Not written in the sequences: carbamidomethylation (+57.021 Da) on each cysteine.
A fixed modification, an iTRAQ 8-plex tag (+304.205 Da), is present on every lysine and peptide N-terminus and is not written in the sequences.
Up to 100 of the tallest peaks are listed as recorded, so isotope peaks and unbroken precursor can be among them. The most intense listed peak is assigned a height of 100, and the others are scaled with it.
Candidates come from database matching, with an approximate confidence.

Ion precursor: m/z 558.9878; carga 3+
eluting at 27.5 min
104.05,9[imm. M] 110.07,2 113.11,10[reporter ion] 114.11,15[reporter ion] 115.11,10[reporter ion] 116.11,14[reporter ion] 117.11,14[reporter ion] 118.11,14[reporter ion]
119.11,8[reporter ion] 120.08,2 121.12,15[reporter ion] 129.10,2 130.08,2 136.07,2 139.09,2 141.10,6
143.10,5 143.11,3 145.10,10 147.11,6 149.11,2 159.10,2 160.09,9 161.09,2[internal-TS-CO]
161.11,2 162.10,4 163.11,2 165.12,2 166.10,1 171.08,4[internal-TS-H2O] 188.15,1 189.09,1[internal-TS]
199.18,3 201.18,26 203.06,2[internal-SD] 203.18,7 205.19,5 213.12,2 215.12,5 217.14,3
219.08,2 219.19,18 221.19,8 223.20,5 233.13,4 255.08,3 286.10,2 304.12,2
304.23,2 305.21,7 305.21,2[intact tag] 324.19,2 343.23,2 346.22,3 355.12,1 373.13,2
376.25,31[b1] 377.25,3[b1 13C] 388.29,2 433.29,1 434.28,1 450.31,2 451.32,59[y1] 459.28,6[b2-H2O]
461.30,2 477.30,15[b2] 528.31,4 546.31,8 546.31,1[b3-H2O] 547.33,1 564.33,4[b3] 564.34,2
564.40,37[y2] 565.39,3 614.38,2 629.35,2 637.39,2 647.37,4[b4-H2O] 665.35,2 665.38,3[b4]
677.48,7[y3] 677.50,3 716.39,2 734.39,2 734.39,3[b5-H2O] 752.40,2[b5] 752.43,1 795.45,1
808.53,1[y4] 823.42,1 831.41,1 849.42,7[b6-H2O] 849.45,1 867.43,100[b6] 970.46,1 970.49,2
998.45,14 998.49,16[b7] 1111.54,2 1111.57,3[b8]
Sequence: ATSTSDMLLK
Certainty: very high, 99%
Modified residues: only the fixed ones; Chemical formula: C58[13C]14H127N17[15N]2O23S; Monoisotopic mass: 1673.9483 Da; Precursor mass error: -4.0 ppm; Intensity explained: 63%; Bonds covered: 9 of 9; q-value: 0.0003; Source protein: Pre-mRNA-splicing factor RBM22 (Rbm22, Q8BHS3); Location: 140-149; Neutral mass: 1673.942 Da; Order not fixed by the main ion series: none

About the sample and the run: Sample source (organism): Mus musculus. Conditions of this sample: material: cultured fibroblast cells; time: 24 h treatment; medium: DMEM with 10% fetal bovine serum; mixed in run: normal NIH-3T3 and Ras-transformed NIH-3T3 cells treated with vehicle (DMSO), geldanamycin, PU-H71 or pochoxime A. Cleaved with trypsin. Data acquired on TripleTOF 5600.